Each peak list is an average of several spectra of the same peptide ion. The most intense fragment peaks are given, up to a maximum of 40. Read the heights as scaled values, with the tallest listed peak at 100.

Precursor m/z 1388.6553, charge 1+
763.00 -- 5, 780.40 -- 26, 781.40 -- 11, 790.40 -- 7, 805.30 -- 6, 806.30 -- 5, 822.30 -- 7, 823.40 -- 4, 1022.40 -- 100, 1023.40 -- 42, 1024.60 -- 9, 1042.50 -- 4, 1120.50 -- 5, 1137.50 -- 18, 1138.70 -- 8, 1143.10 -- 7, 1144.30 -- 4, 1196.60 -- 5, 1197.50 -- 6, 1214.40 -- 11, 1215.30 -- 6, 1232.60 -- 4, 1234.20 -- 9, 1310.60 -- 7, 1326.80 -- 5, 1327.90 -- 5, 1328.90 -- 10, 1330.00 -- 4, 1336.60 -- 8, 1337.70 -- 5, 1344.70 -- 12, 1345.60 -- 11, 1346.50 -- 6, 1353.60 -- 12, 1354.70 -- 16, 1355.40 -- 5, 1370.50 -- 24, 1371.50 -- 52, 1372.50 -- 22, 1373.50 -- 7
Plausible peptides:
- HNDLENVGYTAR | high, 99%
Modified residues: none | Calculated mass: 1387.6480 Da | Matched intensity: 57% | Bond coverage: 4 of 11 | From protein: Alanine--tRNA ligase (alaS, P00957) | Protein positions: 75-86 | Order not fixed by the main ion series: H1-N2, L4-E5, N6-A11
Fragment assignments: {"780.40": "y7", "1022.40": "y9", "1137.50": "y10", "1214.40": "b11", "1370.50": "parent-H2O", "1371.50": "parent-NH3", "781.40": "y7 isotope", "1023.40": "y9 isotope", "1138.70": "y10 isotope", "1215.30": "b11 isotope"}

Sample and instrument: The sample material stems from Escherichia coli. Precursors were fragmented using CID. Fragment tolerance: 0.5 m/z.